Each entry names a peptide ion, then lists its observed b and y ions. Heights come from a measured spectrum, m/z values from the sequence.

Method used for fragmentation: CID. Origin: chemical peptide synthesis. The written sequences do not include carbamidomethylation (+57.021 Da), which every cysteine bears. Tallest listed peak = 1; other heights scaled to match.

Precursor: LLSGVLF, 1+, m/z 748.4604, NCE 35
227.175[0.01] <b2>,
279.170[0.04] <y2>,
371.229[0.02] <b4>,
470.297[0.88] <b5>,
522.292[0.12] <y5>,
583.381[1.00] <b6>,
635.376[0.02] <y6>

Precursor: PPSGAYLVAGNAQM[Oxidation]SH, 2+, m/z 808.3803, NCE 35
243.109[0.05] <y2>,
282.145[0.04] <b3>,
339.166[0.04] <b4>,
390.144[0.10] <y3>,
410.203[0.16] <b5>,
416.174[0.02] <y8++>,
465.709[0.02] <y9++>,
518.203[0.04] <y4>,
522.251[0.02] <y10++>,
573.267[0.21] <b6>,
589.240[0.19] <y5>,
639.301[0.05] <y12++>,
667.812[0.03] <y13++>,
686.351[0.44] <b7>,
703.283[0.10] <y6>,
711.328[0.04] <y14++>,
760.304[0.80] <y7>,
785.419[1.00] <b8>,
831.341[0.70] <y8>,
856.456[0.45] <b9>,
913.478[0.15] <b10>,
930.410[0.42] <y9>,
1027.521[0.14] <b11>,
1043.494[0.20] <y10>,
1098.558[0.12] <b12>,
1206.557[0.11] <y11>,
1226.616[0.11] <b13>,
1277.594[0.04] <y12>,
1334.616[0.03] <y13>,
1373.652[0.08] <b14>,
1421.648[0.03] <y14>,
1460.684[0.24] <b15>

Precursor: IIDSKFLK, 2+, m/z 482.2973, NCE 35
147.113[0.01] <y1>,
227.175[0.15] <b2>,
260.197[0.01] <y2>,
342.202[0.04] <b3>,
369.213[0.08] <y6++>,
407.265[0.04] <y3>,
425.755[0.21] <y7++>,
429.234[0.01] <b4>,
535.360[0.01] <y4>,
557.329[0.02] <b5>,
622.392[0.11] <y5>,
704.398[0.02] <b6>,
737.419[1.00] <y6>,
817.482[0.07] <b7>,
850.503[0.10] <y7>

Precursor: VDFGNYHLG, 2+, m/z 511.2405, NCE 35
189.123[0.03] <y2>,
215.103[0.27] <b2>,
326.182[0.09] <y3>,
362.171[0.09] <b3>,
404.193[0.57] <y7++>,
417.182[0.02] <b7++>,
419.193[0.04] <b4>,
461.706[0.04] <y8++>,
473.725[0.09] <b8++>,
489.246[0.21] <y4>,
533.235[0.04] <b5>,
603.289[0.11] <y5>,
660.310[0.42] <y6>,
696.299[0.03] <b6>,
807.378[1.00] <y7>,
833.358[0.04] <b7>,
922.405[0.14] <y8>

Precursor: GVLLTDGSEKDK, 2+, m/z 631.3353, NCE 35
270.181[0.33] <b3>,
383.265[0.10] <b4>,
389.682[0.02] <y7++>,
390.235[0.06] <y3>,
440.206[0.08] <y8++>,
484.313[0.08] <b5>,
496.748[0.30] <y9++>,
500.769[0.02] <b10++>,
519.277[0.04] <y4>,
553.290[0.83] <y10++>,
558.283[0.01] <b11++>,
599.340[0.25] <b6>,
602.825[0.06] <y11++>,
606.309[0.07] <y5>,
656.361[0.01] <b7>,
663.331[0.66] <y6>,
743.393[0.03] <b8>,
778.358[0.40] <y7>,
872.436[0.03] <b9>,
879.405[1.00] <y8>,
992.490[0.34] <y9>,
1105.573[0.10] <y10>,
1115.558[0.05] <b11>